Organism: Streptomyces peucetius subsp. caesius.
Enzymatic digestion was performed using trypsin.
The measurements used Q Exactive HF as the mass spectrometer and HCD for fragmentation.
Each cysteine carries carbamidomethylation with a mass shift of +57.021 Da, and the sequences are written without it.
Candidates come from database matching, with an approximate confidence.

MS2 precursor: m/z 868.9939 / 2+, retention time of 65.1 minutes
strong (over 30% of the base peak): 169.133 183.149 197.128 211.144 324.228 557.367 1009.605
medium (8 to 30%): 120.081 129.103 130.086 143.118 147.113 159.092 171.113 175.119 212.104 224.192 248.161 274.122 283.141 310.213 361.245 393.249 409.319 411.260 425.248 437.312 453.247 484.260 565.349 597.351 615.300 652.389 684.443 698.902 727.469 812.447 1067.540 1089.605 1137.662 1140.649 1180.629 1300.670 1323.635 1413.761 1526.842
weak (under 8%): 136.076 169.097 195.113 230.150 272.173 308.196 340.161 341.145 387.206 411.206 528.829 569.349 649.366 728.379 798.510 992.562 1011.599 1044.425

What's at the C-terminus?
Residue: lysine (K).

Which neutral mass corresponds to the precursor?
The neutral mass is 1735.973 Da, from (m/z − 1.00728) × 2.

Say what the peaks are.
y1-H2O 129.103
y1-NH3 130.086
internal GL-CO 143.118
y1 147.113
internal PV-CO 169.133
internal GL 171.113
a2 183.149
internal PV 197.128
b2 211.144
internal PN 212.104
y2-H2O 230.150
y2 248.161
internal LC 274.122
internal PNA 283.141
internal LPV 310.213
b3 324.228
internal PNAG 340.161
y3 361.245
internal LLC 387.206
a4 409.319
internal PVLT 411.260
b4 437.312
internal PNAGL 453.247
internal PLLC 484.260
y5 557.367
internal PLLCM 615.300
y7 727.469
b6 728.379
y8 798.510
y15++ 812.447
y10 1009.605
b10 1067.540
y11 1140.649
b11 1180.629
y12 1300.670
y13 1413.761
y14 1526.842

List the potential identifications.
  IPLLCMPNAGLPVLTK [very high, 99%]

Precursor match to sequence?
+0.2 ppm, based on a calculated m/z of 868.9937.

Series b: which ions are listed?
b2, b3, b4, b6, b10 and b11.

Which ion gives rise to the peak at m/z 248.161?
Peak m/z 248.161 -> y2: the last 2 residues (TK), charge 1+.